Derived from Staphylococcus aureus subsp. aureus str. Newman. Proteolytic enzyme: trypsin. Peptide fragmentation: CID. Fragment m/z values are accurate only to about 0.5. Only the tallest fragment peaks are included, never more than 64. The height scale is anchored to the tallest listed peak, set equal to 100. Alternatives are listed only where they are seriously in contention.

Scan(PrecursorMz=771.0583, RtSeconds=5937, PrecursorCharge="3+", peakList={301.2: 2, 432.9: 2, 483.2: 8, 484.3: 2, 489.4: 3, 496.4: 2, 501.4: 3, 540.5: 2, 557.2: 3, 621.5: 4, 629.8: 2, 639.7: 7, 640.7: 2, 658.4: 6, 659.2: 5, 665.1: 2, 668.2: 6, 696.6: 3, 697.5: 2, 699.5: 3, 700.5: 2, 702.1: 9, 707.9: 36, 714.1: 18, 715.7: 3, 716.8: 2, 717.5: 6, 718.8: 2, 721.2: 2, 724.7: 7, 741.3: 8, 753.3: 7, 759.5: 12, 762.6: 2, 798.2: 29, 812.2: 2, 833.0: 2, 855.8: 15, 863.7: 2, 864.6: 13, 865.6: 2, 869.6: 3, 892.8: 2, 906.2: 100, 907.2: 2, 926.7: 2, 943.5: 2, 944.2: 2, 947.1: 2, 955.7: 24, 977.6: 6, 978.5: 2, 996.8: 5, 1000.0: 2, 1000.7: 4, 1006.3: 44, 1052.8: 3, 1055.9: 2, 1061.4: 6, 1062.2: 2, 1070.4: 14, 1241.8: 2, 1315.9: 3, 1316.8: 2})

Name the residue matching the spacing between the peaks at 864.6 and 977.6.
Difference 113.0, in line with leucine or isoleucine (L/I) (residue mass 113.1).

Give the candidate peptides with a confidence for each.
  TAQTVTDLR[+10.0083]PAGIIFC[+57.0215]ENER[+10.0083] [0.99]

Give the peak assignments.
301.2 (b3), 432.9 (y6 2+), 501.4 (b5), 540.5 (y4-NH3), 668.2 (b13 2+), 707.9 (y18-H2O 3+), 714.1 (y18 3+), 724.7 (b14 2+), 741.3 (y12 2+), 798.2 (b15 2+ or y13 2+), 855.8 (y14 2+), 864.6 (y6), 865.6 (y6 13C), 906.2 (y15 2+), 955.7 (y16 2+), 977.6 (y7), 978.5 (y7 13C), 996.8 (b9), 1006.3 (y17 2+), 1070.4 (y18 2+), 1315.9 (y11), 1316.8 (y11 13C)

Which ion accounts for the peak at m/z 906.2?
Peak m/z 906.2 -> y15 2+: the last 15 residues (TDLRPAGIIFCENER), charge 2+.

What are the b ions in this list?
b3, b5, b9, b13 and b14.

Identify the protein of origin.
Uncharacterized protein (NWMN_1477, A0A0H3KGR8), residues 184 to 203.